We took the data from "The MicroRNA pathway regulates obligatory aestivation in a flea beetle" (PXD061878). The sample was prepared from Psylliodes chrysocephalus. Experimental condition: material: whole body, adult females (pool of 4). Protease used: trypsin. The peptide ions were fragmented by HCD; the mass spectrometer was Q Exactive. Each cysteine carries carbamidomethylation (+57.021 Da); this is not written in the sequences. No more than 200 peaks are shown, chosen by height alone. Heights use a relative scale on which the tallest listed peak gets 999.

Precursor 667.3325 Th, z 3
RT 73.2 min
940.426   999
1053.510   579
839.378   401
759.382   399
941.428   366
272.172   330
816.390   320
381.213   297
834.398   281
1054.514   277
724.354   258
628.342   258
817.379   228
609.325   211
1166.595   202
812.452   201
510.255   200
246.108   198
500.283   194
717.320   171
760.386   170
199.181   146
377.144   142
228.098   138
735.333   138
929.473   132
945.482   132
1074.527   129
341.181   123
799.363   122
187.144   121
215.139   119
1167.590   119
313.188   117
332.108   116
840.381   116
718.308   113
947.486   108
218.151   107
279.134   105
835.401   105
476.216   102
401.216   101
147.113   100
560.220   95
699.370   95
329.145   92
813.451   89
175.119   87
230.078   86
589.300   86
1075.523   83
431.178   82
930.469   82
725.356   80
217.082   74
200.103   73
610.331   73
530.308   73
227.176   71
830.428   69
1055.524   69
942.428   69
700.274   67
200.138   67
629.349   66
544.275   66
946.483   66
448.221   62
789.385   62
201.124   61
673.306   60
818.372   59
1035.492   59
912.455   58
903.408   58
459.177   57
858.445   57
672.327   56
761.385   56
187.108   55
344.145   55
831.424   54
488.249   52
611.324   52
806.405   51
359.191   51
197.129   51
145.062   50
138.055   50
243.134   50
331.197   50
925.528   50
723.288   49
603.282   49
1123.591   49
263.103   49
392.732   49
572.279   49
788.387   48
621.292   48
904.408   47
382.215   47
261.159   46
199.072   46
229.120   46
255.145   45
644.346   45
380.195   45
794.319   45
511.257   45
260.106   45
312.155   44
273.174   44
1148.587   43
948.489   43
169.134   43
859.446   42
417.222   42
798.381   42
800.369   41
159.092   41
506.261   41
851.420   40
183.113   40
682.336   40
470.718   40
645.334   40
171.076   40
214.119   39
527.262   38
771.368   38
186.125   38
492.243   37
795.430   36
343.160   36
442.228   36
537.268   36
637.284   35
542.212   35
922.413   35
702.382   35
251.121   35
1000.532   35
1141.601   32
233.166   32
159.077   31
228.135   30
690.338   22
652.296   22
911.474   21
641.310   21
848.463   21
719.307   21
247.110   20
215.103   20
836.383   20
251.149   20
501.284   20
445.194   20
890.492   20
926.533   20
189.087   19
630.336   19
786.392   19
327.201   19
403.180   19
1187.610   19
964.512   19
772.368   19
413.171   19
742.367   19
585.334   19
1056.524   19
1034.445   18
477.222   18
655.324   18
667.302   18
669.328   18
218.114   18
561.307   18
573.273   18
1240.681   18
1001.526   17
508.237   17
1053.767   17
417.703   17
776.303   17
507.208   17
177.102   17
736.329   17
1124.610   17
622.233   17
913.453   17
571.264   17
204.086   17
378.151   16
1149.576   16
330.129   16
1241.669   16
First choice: SGTIFDNVLITDDVEYAK (99%)
Chemical formula: C89H138N20O32
Calculated monoisotopic mass: 1998.9786 Da
Backbone bonds with an ion: 16 of 17
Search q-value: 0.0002
From protein: Calreticulin (PSYICH_LOCUS3617, A0A9P0CJQ3)
Protein positions: 322-339
Organism: Psylliodes chrysocephalus
Stretches of unproven order: S1-G2
Annotation: 145.062 = b(2), 147.113 = y(1), 159.077 = GT internal, 186.125 = NV-28 internal, 187.108 = DV-28 internal, 187.144 = TI-28 internal, 189.087 = TD-28 internal, 197.129 = TI-18 internal, 199.072 = TD-18 internal, 199.181 = LI-28 internal, 200.138 = y(2)-18, 201.124 = y(2)-17, 214.119 = NV internal, 215.103 = DV internal, 215.139 = TI internal, 217.082 = TD internal, 218.114 = a(3), 218.151 = y(2), 227.176 = LI internal, 228.098 = b(3)-18, 229.120 = VE internal, 230.078 = DN internal, 233.166 = IF-28 internal, 246.108 = b(3), 247.110 = b(3) M+1, 261.159 = IF internal, 263.103 = FD internal, 327.201 = NVL internal, 329.145 = DNV internal, 330.129 = DDV internal, 331.197 = a(4), 332.108 = TDD internal, 341.181 = b(4)-18, 344.145 = DVE internal, 359.191 = b(4), 377.144 = FDN internal, 378.151 = FDN internal M+1, 381.213 = y(3), 382.215 = y(3) M+1, 431.178 = TDDV internal, 442.228 = DNVL internal, 445.194 = ITDD internal, 470.718 = y(8)(2+), 476.216 = FDNV internal, 477.222 = FDNV internal M+1, 488.249 = b(5)-18, 492.243 = y(4)-18, 506.261 = b(5), 507.208 = DVEY internal, 510.255 = y(4), 511.257 = y(4) M+1, 527.262 = y(9)(2+), 603.282 = b(6)-18, 609.325 = y(5), 610.331 = y(5) M+1, 621.292 = b(6), 717.320 = b(7)-18, 718.308 = b(7)-17, 719.307 = b(7)-17 M+1, 724.354 = y(6), 725.356 = y(6) M+1, 735.333 = b(7), 806.405 = a(8), 816.390 = b(8)-18, 817.379 = b(8)-17, 834.398 = b(8), 835.401 = b(8) M+1, 839.378 = y(7), 840.381 = y(7) M+1, 922.413 = y(8)-18, 929.473 = b(9)-18, 930.469 = b(9)-18 M+1, 940.426 = y(8), 941.428 = y(8) M+1, 942.428 = y(8) M+2, 947.486 = b(9), 948.489 = b(9) M+1, 1035.492 = y(9)-18, 1053.510 = y(9), 1054.514 = y(9) M+1, 1055.524 = y(9) M+2, 1056.524 = y(9) M+3, 1148.587 = y(10)-18, 1166.595 = y(10), 1167.590 = y(10) M+1